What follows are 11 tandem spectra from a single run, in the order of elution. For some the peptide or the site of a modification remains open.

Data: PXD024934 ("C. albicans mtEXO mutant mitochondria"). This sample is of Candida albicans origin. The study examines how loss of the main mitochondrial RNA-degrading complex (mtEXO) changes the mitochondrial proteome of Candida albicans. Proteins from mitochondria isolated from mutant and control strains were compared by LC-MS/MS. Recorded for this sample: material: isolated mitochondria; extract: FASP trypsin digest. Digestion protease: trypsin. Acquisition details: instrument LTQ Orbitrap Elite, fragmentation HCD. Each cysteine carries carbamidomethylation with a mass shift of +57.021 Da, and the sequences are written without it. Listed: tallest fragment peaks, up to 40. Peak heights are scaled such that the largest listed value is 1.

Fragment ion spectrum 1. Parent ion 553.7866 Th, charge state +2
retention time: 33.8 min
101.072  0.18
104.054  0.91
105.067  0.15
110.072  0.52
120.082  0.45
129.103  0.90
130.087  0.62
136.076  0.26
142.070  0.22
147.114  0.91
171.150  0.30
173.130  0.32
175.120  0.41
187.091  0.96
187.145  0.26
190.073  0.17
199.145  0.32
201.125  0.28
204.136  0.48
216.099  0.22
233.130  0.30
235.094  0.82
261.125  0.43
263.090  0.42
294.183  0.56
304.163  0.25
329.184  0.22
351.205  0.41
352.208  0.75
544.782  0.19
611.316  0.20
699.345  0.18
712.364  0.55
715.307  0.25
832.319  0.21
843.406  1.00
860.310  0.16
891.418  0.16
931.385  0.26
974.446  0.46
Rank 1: QRLEFEER [moderate]
Peaks accounted for: 101.072 -> a1; 120.082 -> immonium F; 175.120 -> y1; 304.163 -> y2; 544.782 -> precursor-H2O(2+)

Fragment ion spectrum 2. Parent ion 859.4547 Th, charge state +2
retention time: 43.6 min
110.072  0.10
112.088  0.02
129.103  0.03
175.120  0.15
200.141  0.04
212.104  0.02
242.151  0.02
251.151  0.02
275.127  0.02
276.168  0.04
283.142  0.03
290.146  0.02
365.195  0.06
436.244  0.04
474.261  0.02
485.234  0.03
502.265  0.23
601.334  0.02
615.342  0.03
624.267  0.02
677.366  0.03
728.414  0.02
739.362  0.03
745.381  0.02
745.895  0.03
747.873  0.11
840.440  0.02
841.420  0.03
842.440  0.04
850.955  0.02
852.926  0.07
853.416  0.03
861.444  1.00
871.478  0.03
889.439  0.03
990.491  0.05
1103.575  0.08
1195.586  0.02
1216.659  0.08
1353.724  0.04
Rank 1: LNHHLLTSEEAQVAR [very high]
Calculated monoisotopic mass: 1716.8907 Da
Error: +2.4 ppm
Peaks accounted for: 110.072 -> immonium H; 112.088 -> immonium R-NH3; 175.120 -> y1; 200.141 -> a2; 365.195 -> b3; 485.234 -> b4-NH3; 615.342 -> b5; 677.366 -> y12(2+); 745.895 -> y13(2+); 889.439 -> y8; 990.491 -> y9; 1103.575 -> y10; 1216.659 -> y11; 1353.724 -> y12

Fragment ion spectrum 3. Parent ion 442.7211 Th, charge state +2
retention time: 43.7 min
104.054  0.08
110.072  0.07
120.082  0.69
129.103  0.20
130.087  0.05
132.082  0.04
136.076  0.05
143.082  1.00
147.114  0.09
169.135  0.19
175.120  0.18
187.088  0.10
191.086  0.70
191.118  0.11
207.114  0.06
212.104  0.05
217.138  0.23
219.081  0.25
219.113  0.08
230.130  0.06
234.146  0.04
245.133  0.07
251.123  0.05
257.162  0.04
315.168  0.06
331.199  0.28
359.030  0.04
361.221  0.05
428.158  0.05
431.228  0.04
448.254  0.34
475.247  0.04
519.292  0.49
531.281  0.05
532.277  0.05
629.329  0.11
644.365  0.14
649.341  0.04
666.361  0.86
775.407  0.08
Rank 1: SMFASSVR [very high]
Calculated monoisotopic mass: 883.4222 Da
Error: +6.2 ppm
Peaks accounted for: 104.054 -> immonium M; 120.082 -> immonium F; 175.120 -> y1; 191.086 -> a2; 191.118 -> int(FA-CO); 219.081 -> b2; 219.113 -> int(FA); 257.162 -> y2-NH3; 361.221 -> y3; 431.228 -> y4-NH3; 448.254 -> y4; 519.292 -> y5; 649.341 -> y6-NH3; 666.361 -> y6

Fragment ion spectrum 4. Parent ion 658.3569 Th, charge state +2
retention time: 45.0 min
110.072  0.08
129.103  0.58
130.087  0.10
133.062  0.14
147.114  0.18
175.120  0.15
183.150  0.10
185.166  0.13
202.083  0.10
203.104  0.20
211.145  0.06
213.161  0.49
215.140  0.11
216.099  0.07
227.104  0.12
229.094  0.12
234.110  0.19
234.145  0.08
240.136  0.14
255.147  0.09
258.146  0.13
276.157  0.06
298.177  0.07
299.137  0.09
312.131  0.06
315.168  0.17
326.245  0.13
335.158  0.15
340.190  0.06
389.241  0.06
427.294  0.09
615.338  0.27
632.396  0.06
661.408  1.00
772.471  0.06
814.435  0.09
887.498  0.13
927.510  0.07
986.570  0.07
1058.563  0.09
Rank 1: KEMLAQPELEK [high]
Calculated monoisotopic mass: 1314.6853 Da
Error: +10.6 ppm
Peaks accounted for: 129.103 -> y1-H2O; 130.087 -> y1-NH3; 147.114 -> y1; 240.136 -> b2-H2O; 258.146 -> b2; 276.157 -> y2; 389.241 -> y3; 615.338 -> y5; 814.435 -> y7; 1058.563 -> y9

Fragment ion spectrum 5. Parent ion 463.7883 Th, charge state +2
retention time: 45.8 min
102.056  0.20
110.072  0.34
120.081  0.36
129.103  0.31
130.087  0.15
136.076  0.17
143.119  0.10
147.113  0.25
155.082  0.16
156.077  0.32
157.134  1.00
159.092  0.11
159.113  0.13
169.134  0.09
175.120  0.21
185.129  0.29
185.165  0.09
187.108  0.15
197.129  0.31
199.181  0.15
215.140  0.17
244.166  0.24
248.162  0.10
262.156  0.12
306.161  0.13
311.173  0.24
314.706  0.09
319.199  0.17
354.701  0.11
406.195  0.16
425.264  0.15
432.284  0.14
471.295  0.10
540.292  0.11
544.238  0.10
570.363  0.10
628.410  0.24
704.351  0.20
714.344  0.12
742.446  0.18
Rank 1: AINPVLTAK [very high]
Calculated monoisotopic mass: 925.5597 Da
Error: +2.6 ppm
Peaks accounted for: 129.103 -> y1-H2O; 130.087 -> y1-NH3; 147.113 -> y1; 157.134 -> a2; 185.129 -> b2; 311.173 -> int(NPV); 314.706 -> y6(2+); 319.199 -> y3; 432.284 -> y4; 628.410 -> y6; 742.446 -> y7

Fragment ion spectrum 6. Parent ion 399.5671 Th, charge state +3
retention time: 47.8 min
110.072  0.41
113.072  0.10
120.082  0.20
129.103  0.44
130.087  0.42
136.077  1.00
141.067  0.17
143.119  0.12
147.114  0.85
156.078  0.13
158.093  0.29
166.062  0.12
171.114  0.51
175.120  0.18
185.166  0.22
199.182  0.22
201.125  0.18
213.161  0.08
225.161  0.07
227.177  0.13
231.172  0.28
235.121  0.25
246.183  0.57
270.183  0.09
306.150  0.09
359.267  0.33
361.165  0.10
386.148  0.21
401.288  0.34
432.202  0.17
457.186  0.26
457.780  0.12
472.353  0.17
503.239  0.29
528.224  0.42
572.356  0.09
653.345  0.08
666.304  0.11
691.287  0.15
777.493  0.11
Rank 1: NAPHAAYLIVK [very high]
Calculated monoisotopic mass: 1195.6713 Da
Error: +6.8 ppm
Peaks accounted for: 110.072 -> immonium H; 129.103 -> y1-H2O; 130.087 -> y1-NH3; 136.077 -> immonium Y; 147.114 -> y1; 158.093 -> a2; 185.166 -> int(IV-CO); 199.182 -> int(LI-CO); 213.161 -> int(IV); 227.177 -> int(LI); 235.121 -> int(PH); 246.183 -> y2; 359.267 -> y3; 457.780 -> y8(2+); 472.353 -> y4; 653.345 -> int(PHAAYL); 777.493 -> y7

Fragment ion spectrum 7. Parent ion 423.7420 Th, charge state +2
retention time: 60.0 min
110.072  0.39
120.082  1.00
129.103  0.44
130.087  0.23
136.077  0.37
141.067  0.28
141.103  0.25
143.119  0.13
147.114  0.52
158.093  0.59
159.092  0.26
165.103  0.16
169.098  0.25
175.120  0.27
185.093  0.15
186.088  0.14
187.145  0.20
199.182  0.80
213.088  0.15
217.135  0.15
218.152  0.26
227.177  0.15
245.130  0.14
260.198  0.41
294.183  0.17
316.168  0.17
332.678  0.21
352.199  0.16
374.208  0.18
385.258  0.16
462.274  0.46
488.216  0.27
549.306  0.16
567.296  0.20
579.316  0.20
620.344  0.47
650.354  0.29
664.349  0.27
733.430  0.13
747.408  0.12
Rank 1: VPAFGDIK [very high]
Calculated monoisotopic mass: 845.4647 Da
Error: +5.6 ppm
Peaks accounted for: 120.082 -> immonium F; 129.103 -> y1-H2O; 130.087 -> y1-NH3; 147.114 -> y1; 260.198 -> y2; 316.168 -> int(PAF); 374.208 -> y7(2+); 488.216 -> int(PAFGD); 579.316 -> y5; 650.354 -> y6; 747.408 -> y7
Likely interfering peptide: IIASPFAK, charge 2, m/z 423.76; its peaks: 218.152 -> y2; 227.177 -> b2; 462.274 -> y4; 549.306 -> y5; 620.344 -> y6; 733.430 -> y7

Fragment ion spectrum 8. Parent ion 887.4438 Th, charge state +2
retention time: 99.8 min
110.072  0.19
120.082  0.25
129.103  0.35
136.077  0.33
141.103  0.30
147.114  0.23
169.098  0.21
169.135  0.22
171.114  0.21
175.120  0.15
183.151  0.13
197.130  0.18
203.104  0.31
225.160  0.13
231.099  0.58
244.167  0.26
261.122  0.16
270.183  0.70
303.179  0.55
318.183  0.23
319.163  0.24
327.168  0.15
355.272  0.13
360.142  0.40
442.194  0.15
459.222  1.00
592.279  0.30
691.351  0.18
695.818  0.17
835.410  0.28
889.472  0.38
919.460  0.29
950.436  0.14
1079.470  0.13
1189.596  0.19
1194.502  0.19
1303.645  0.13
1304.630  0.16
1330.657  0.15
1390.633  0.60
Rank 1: APPIYATTSYVFNDSK [low]
Peaks accounted for: 120.082 -> immonium F; 129.103 -> y1-H2O; 136.077 -> immonium Y; 141.103 -> a2; 147.114 -> y1; 169.098 -> b2; 592.279 -> y5-H2O; 691.351 -> y6-H2O

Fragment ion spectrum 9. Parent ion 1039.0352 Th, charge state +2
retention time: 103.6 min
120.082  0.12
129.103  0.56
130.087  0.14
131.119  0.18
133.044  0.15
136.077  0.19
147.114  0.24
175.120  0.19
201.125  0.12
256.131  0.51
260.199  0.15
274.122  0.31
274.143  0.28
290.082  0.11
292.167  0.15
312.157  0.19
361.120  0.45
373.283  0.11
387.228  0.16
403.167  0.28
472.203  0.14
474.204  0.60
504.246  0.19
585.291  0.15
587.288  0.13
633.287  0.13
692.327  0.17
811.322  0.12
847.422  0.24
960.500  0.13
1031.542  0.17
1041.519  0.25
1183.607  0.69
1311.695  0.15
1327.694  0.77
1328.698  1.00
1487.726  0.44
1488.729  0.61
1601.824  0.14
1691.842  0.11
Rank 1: SSVISEYKPSYSNFDLIK [high]
Calculated monoisotopic mass: 2076.0415 Da
Error: +6.9 ppm
Peaks accounted for: 120.082 -> immonium F; 129.103 -> y1-H2O; 130.087 -> y1-NH3; 136.077 -> immonium Y; 147.114 -> y1; 256.131 -> b3-H2O; 260.199 -> y2; 274.143 -> b3; 373.283 -> y3; 387.228 -> b4; 585.291 -> b6-H2O; 1183.607 -> y10; 1311.695 -> y11

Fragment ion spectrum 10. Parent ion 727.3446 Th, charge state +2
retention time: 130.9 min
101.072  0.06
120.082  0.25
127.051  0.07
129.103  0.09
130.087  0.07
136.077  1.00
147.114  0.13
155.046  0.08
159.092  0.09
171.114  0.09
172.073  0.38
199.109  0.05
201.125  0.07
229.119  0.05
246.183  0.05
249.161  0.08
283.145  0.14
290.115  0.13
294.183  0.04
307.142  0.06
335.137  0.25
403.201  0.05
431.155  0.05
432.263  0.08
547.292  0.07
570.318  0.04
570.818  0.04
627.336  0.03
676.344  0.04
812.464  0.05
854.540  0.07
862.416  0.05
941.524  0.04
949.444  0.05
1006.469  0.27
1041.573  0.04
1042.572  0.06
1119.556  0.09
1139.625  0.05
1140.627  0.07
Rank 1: GNYLGSWEDWVK [very high]
Calculated monoisotopic mass: 1452.6674 Da
Error: +5.0 ppm
Peaks accounted for: 129.103 -> y1-H2O; 130.087 -> y1-NH3; 136.077 -> immonium Y; 147.114 -> y1; 155.046 -> b2-NH3; 159.092 -> immonium W; 171.114 -> int(LG); 172.073 -> b2; 246.183 -> y2; 307.142 -> a3; 335.137 -> b3; 432.263 -> y3; 547.292 -> y4; 862.416 -> y6; 949.444 -> y7; 1006.469 -> y8; 1119.556 -> y9

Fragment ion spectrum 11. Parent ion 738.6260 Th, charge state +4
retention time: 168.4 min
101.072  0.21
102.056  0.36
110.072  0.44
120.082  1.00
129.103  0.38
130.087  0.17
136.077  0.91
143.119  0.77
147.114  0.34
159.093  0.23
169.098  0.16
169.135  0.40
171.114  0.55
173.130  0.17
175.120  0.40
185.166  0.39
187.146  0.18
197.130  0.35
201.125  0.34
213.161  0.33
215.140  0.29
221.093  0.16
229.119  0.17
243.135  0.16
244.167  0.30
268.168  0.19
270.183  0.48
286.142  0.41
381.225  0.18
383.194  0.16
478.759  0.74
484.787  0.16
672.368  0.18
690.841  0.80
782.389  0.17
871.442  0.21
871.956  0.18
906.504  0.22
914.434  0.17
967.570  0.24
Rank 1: TGLNMDKLEEAVITLSELCDFKAEPK [low]
Peaks accounted for: 102.056 -> immonium E; 120.082 -> immonium F; 129.103 -> y1-H2O; 130.087 -> y1-NH3; 147.114 -> y1; 244.167 -> y2